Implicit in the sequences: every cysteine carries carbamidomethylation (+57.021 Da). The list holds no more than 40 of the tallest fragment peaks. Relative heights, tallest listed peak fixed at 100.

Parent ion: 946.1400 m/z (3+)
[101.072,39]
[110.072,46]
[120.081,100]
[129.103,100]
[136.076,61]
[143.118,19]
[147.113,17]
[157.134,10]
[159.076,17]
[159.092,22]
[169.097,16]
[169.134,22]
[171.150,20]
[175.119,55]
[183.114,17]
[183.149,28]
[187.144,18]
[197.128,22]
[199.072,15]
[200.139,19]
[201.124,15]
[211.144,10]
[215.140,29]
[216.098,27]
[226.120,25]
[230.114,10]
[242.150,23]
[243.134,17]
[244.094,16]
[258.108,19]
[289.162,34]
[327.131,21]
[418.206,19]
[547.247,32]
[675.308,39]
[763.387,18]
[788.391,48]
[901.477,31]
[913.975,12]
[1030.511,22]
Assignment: LTKDFSALESQLQDTQELLQEENR isolated at M+1 [good]
Modified residues: none
Calculated mass: 2834.3934 Da
Source protein: Myosin-9 (MYH9, P35579)
Residues: 1299-1322
Peaks accounted for: imm. Q at 101.07 | imm. F at 120.08 | int SA at 159.08 | y1 at 175.12 | a2 at 187.14 | b2-H2O at 197.13 | b2 at 215.14 | int SQ at 216.10 | int TQ at 230.11 | int QL at 242.15 | int LE at 243.13 | int QD at 244.09 | int QE at 258.11 | y2 at 289.16 | y3 at 418.21 | y4 at 547.25 | y5 at 675.31 | y6 at 788.39 | y7 at 901.48 | y8 at 1030.51

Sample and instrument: Organism of origin: Homo sapiens. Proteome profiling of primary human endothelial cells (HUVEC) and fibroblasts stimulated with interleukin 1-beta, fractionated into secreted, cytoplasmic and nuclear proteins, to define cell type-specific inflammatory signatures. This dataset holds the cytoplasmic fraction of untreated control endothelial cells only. The sample: strain: HUVEC (primary human umbilical vein endothelial cells); material: endothelial cells; extract: cytoplasmic protein fraction; treatment: untreated control; method: Q Exactive, data-dependent acquisition, label-free. Proteins were proteolysed with trypsin. The method of fragmentation was HCD.